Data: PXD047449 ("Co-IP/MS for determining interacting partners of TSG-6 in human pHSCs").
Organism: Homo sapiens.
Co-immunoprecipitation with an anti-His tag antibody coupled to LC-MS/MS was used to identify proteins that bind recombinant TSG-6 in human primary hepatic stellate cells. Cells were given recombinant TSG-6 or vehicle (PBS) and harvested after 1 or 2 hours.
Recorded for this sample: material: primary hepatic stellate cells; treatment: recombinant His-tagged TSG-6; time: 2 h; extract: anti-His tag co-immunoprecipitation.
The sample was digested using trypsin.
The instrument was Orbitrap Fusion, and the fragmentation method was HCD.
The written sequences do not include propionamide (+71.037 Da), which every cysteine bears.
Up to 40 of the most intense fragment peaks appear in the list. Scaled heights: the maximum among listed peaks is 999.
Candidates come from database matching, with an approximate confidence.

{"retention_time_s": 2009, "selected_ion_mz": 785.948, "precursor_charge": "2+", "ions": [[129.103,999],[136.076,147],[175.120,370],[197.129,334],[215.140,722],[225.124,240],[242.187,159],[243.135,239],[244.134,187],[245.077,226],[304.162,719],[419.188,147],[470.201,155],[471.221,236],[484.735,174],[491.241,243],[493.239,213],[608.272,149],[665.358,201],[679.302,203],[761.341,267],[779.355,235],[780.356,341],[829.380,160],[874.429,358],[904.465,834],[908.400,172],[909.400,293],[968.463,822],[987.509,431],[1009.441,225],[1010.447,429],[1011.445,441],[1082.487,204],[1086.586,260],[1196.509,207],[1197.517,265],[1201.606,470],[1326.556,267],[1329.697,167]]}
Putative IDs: {"KLKDVLLQVDDER": "99%"}
Mods: none; Formula: C68H119N19O23; Monoisotopic mass: 1569.8726 Da; Intensity explained: 27%; Cleavages seen: 9 of 12; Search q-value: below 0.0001; Source protein: Myosin-9 (MYH9, P35579); Protein positions: 1843-1855
Peak identities:
175.120,y1
242.187,b2
304.162,y2
419.188,y3
665.358,y11 2+
761.341,y6
874.429,y7
987.509,y8
1086.586,y9
1201.606,y10
1329.697,y11